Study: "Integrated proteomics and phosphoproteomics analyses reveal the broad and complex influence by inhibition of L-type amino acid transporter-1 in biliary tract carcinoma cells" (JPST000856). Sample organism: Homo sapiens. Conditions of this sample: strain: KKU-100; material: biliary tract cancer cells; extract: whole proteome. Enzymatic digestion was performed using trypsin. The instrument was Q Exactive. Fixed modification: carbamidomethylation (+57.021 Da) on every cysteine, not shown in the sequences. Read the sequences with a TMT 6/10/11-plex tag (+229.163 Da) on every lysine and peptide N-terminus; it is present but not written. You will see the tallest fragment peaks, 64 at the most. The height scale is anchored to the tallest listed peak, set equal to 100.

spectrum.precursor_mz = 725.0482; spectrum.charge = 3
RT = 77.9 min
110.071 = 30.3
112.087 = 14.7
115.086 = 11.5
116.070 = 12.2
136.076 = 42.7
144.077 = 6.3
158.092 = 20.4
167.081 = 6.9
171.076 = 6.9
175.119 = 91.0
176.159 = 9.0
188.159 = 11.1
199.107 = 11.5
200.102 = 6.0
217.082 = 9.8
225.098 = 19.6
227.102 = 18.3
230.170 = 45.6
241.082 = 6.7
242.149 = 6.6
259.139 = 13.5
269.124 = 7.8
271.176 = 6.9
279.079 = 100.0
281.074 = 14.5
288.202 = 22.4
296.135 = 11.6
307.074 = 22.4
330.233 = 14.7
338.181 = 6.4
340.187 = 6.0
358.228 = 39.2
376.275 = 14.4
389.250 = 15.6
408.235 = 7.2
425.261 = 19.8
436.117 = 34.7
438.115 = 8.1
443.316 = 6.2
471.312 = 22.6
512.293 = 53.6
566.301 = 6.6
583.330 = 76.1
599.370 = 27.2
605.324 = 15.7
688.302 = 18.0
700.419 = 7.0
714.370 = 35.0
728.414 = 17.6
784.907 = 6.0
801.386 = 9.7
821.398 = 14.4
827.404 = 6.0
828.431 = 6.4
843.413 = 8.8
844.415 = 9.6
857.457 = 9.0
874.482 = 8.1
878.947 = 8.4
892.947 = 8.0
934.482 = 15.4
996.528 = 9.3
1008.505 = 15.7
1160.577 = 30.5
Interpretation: QLQEERPELSESELTR
Confidence: 99%
PTMs: only the fixed ones
Calculated mass: 2172.1225 Da
Precursor error: +0.1 ppm
Explained intensity: 38%
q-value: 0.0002
From protein: Nucleolar transcription factor 1 (UBTF, P17480)
Location: 424-439
Protein's organism: Homo sapiens
Order not shown by the fragments: P7-E8, S10-E11, L14-T15
Peak annotations:
Imm-R-NH3	112.087
y(1)-NH3	158.092
y(1)	175.119
whole tag	230.170
y(2)-NH3	259.139
a(1)	330.233
internal PEL	340.187
b(1)	358.228
y(3)	389.250
a(2)	443.316
b(2)	471.312
b(3)	599.370
y(5)	605.324
a(4)	700.419
b(4)	728.414
b(11)^2+	784.907
y(7)	821.398
b(12)^2+	828.431
b(5)	857.457
b(13)^2+	892.947
y(8)	934.482
b(6)-NH3	996.528
y(10)	1160.577